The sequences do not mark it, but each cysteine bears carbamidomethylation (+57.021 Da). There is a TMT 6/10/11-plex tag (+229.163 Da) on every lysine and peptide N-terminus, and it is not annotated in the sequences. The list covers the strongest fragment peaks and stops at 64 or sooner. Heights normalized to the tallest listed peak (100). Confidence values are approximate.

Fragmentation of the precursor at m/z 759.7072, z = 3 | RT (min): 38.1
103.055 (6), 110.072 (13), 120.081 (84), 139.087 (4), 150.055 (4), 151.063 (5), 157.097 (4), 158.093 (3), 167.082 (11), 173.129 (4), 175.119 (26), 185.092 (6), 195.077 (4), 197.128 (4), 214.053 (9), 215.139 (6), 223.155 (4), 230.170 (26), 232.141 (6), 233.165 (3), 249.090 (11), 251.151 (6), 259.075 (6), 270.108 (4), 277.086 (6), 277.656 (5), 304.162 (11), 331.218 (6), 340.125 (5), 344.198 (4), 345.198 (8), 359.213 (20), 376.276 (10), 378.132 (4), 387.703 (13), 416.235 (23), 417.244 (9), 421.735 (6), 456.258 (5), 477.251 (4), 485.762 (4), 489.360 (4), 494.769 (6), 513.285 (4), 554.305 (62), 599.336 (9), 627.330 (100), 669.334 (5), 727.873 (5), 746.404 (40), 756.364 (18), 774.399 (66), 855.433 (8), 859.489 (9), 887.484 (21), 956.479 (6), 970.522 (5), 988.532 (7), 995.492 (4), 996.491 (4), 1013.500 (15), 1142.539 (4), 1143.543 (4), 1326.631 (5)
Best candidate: EGPNFITM[Oxidation]EGTVSDHIER
Chance of being right: 0.99
Competing matches: none
PTMs: oxidation on M8
Calculated monoisotopic mass: 2276.0946 Da
Error: +2.3 ppm
Explained intensity: 83%
Cleavages seen: 17 of 17
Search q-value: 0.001
Source protein: Phosphorylase b kinase regulatory subunit beta (Phkb, Q7TSH2)
Position in protein: 743-760
Species: Mus musculus
Neutral mass: 2276.100 Da
Assignments:
110.072  Imm-H
120.081  Imm-F
158.093  y1-NH3
175.119  y1
197.128  internal-IT-H2O
215.139  internal-IT
223.155  internal-HI-CO
230.170  cleaved tag
249.090  internal-TM[Oxidation]
251.151  internal-HI
259.075  internal-M[Oxidation]E-H2O
277.086  internal-M[Oxidation]E
277.656  y4^2+
304.162  y2
331.218  a1
340.125  internal-SDH
359.213  b1
378.132  internal-TM[Oxidation]E
416.235  b2
417.244  y3
513.285  b3
554.305  y4
599.336  a4
627.330  b4
669.334  y5
746.404  a5
756.364  y6
774.399  b5
855.433  y7
859.489  a6
887.484  b6
956.479  y8
970.522  b7-H2O
988.532  b7
995.492  y9-H2O
996.491  y9-H2O 13C
1013.500  y9
1142.539  y10
1143.543  y10 13C
1326.631  y12-CH4SO

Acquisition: Species sampled: Mus musculus. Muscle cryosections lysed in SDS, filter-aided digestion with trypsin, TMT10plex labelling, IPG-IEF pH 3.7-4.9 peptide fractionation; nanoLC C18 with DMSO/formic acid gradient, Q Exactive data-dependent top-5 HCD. Conditions of this sample: strain: C57BL/6 background; material: tibialis anterior muscle; health: mixed: healthy and Duchenne muscular dystrophy models; time: 80 weeks of age; multiplexed genotypes: wild type, mdx, mdx52 (3 mice each); fraction: IEF fraction 36. The peptides result from digestion with trypsin. Measured on Q Exactive (HCD).